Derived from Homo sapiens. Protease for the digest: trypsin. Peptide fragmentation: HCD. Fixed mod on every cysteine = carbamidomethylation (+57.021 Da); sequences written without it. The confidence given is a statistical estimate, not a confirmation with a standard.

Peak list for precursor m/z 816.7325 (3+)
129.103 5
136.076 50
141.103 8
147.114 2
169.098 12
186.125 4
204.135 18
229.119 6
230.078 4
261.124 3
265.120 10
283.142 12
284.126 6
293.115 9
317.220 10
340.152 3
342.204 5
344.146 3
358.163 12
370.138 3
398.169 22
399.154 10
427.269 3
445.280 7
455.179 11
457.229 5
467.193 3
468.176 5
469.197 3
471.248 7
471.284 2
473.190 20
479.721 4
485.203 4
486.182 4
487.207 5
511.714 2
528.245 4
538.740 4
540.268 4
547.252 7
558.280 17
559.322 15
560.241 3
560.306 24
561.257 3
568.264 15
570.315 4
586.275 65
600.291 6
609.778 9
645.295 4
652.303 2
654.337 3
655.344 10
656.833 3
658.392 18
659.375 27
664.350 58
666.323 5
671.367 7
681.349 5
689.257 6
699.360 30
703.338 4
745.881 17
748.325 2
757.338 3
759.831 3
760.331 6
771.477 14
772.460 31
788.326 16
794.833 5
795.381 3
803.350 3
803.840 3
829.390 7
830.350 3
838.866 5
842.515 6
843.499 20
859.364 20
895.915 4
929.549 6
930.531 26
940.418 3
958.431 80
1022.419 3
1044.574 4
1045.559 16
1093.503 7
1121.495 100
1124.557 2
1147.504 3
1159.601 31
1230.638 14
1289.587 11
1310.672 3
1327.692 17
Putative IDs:
#1 YESGDHVAVYPANDSALVN(+0.98)QLGK (very high)
Calculated mass: 2447.1605 Da | Bond coverage: 18 of 22 | Protein: NADPH--cytochrome P450 reductase (POR, P16435) | Residues: 314-336 | Organism: Homo sapiens | Neutral mass: 2447.176 Da
Interpreted peaks:
* 129.103 = y1-H2O
* 136.076 = imm(Y)
* 141.103 = PA-CO internal
* 147.114 = y1
* 169.098 = PA internal
* 186.125 = y2-H2O
* 204.135 = y2
* 230.078 = ND internal
* 261.124 = YP internal
* 265.120 = a2
* 283.142 = PAN internal
* 293.115 = b2
* 317.220 = y3
* 398.169 = PAND internal
* 427.269 = y4-H2O
* 445.280 = y4
* 479.721 = b9++
* 485.203 = PANDS internal
* 560.306 = y5
* 561.257 = b10++
* 609.778 = b11++
* 645.295 = b12++
* 655.344 = y13-H2O++
* 659.375 = y6
* 664.350 = y13++
* 689.257 = b6
* 745.881 = y14++
* 759.831 = b14++
* 760.331 = a7
* 772.460 = y7
* 788.326 = b7
* 794.833 = b15-NH3++
* 803.350 = b15++
* 830.350 = b16-NH3++
* 838.866 = b16++
* 843.499 = y8
* 859.364 = b8
* 930.531 = y9
* 940.418 = b9-H2O
* 958.431 = b9
* 1045.559 = y10
* 1093.503 = a10
* 1121.495 = b10
* 1159.601 = y11
* 1230.638 = y12
* 1289.587 = b12
* 1310.672 = y13-NH3
* 1327.692 = y13